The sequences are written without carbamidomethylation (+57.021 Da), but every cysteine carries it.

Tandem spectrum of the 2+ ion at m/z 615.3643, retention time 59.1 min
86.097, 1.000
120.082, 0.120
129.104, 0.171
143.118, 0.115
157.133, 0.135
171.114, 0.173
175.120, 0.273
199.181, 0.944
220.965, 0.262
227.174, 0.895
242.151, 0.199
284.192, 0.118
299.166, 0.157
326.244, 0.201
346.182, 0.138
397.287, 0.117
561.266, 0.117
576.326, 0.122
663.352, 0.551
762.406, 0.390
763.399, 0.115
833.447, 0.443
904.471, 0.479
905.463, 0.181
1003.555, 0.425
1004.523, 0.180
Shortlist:
  IIVAAVSSNLSR (confident)
PTMs: none
Theoretical neutral mass: 1228.7139 Da
Explained intensity: 77%
Backbone bonds with an ion: 6 of 11
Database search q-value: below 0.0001
Order not shown by the fragments: S7-S11
Matched peaks:
| m/z | ion |
|---|---|
| 175.120 | y1 |
| 663.352 | y6 |
| 762.406 | y7 |
| 833.447 | y8 |
| 904.471 | y9 |
| 1003.555 | y10 |
| 227.174 | b2 |
| 326.244 | b3 |
| 397.287 | b4 |
| 199.181 | a2 |
| 143.118 | internal VA-CO |
| 171.114 | internal VA |
| 242.151 | internal VAA |
| 86.097 | imm. L/I |

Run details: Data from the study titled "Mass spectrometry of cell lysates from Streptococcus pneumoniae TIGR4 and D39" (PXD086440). Species in the dataset: Streptococcus pneumoniae TIGR4 and Streptococcus pneumoniae D39. Conditions of this sample: strain: TIGR4; genotype: wild type; material: cell lysate; extract: size-exclusion fractions 4-5, >10 kDa, SDS-PAGE band. Proteins were digested with trypsin. Spectrometer: Q Exactive HF.